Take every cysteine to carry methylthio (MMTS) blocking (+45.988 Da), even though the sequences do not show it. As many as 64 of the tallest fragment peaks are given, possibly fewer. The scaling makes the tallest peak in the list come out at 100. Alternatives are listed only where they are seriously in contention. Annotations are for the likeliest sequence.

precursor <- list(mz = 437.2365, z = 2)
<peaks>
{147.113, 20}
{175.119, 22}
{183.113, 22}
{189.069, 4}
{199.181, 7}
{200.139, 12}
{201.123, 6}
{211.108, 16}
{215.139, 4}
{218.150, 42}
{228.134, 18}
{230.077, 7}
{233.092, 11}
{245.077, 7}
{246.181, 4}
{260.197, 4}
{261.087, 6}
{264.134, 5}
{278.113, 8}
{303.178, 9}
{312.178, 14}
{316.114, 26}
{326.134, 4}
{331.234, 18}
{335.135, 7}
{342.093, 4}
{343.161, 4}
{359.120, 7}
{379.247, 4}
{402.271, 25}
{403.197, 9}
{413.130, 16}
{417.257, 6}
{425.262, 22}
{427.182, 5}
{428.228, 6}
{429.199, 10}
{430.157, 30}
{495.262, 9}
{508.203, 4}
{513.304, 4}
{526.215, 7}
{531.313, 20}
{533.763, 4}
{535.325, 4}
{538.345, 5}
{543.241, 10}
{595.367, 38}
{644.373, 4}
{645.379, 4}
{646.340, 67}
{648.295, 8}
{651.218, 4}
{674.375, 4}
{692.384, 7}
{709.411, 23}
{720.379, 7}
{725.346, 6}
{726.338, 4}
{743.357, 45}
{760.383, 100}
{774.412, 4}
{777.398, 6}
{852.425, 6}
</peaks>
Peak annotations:
y(1)+: 147.11
y(2)+: 218.15
y(3)+: 331.23
y(4)+: 402.27
y(5)+: 531.31
y(6)+: 646.34
y(7)+: 760.38
b(2)+: 228.13
b(3)+: 343.16
b(5)+: 543.24
y(2)-NH3+: 201.12
y(5)-H2O+: 513.30
y(7)-NH3+: 743.36
b(2)-NH3+: 211.11
b(3)-NH3+: 326.13
b(5)-NH3+: 526.22
a(2)+: 200.14
parent-H2O++: 428.23
internal-ND: 230.08
internal-DE: 245.08
internal-DEA: 316.11
internal-NDE: 359.12
internal-DEAI: 429.20
internal-NDEA: 430.16
ID: LNDEAIAK
ID confidence: 99%
Formula: C37H64N10O14 | Calculated mass: 872.4603 Da | Precursor mass error: -2.2 ppm | Share of listed intensity explained: 60% | Bond coverage: 7 of 7 | Species: Mus musculus | Neutral mass: 872.458 Da | Residues the ladder does not order: none
Probably co-isolated: YNGLIHR (2+), giving y(1)+ 175.12, b(2)+ 278.11, y(2)+ 312.18, b(3)+ 335.14, y(3)+ 425.26, y(4)+ 538.35, y(5)+ 595.37, y(6)+ 709.41

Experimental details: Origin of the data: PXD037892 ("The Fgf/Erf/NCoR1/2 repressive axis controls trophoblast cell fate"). Sample organism: Mus musculus. Sample conditions: strain: TSGFP trophoblast stem cell line; material: trophoblast stem cells; genotype: Tbl1x-3xFlag overexpression; treatment: PD0325901; dose: 3 µM; extract: anti-FLAG co-immunoprecipitation of nuclear extract, on-bead digest; method: Orbitrap Fusion Lumos. Proteolysis was carried out with trypsin. The technique used to fragment the peptides was HCD.